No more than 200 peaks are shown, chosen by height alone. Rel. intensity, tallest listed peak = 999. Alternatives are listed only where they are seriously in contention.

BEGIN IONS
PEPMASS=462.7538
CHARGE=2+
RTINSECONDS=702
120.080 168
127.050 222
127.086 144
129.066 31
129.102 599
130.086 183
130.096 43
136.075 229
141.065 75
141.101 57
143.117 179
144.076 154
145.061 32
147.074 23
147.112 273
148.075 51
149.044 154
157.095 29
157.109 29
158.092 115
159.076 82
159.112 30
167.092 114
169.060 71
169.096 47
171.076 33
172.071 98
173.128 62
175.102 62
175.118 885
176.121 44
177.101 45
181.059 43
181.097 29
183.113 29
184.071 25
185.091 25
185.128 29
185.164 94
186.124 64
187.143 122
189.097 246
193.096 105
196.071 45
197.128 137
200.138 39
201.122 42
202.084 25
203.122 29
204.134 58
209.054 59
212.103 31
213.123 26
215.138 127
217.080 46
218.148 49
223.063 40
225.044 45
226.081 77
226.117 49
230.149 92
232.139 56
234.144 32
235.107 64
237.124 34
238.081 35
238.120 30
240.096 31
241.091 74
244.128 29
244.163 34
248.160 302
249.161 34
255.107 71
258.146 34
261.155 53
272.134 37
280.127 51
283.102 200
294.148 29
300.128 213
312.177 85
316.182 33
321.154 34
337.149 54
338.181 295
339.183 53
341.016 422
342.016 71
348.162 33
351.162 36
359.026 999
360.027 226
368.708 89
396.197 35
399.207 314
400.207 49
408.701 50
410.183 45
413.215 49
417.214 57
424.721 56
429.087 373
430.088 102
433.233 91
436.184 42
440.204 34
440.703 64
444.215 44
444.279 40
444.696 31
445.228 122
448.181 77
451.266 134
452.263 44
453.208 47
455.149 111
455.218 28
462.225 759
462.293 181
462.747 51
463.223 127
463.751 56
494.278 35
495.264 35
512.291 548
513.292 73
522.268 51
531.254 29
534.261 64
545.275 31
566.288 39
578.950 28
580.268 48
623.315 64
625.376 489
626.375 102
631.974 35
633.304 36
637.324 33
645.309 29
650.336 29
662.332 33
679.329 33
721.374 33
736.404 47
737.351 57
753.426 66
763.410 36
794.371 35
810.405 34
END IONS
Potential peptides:
* [+57.0215]-NQLLSHR	90%
Modifications: carbamidomethylation on the N-terminus
Chemical formula: C38H65N15O12
Monoisotopic mass: 923.4937 Da
Precursor error: -0.7 ppm
Explained intensity: 27%
Backbone bonds with an ion: 6 of 6
Measured neutral mass: 923.493 Da
Residues the ladder does not order: none
Fragment ions: 175.12 = y1 +R | 312.18 = y2 +H | 399.21 = y3 +S | 512.29 = y4 +L | 625.38 = y5 +L | 753.43 = y6 +Q | 172.07 = b1 +[+57.0215]-N | 300.13 = b2 +Q | 413.22 = b3 +L | 157.11 = y1-H2O | 158.09 = y1-NH3 | 494.28 = y4-H2O | 495.26 = y4-NH3 | 736.40 = y6-NH3 | 368.71 = y6-NH3^2 | 283.10 = b2-NH3 | 144.08 = a1 | 272.13 = a2 | 338.18 = internal LSH | 451.27 = internal LLSH | 176.12 = y1 13C | 339.18 = internal LSH 13C | 400.21 = y3 13C | 513.29 = y4 13C | 626.38 = y5 13C

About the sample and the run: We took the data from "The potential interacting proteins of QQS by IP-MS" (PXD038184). Sample origin: Arabidopsis thaliana. Experimental condition: material: anthers; time: flower stage 12-15; extract: immunoprecipitate. Proteins were cut into peptides with trypsin. The spectra come from LTQ, and fragmentation was by HCD.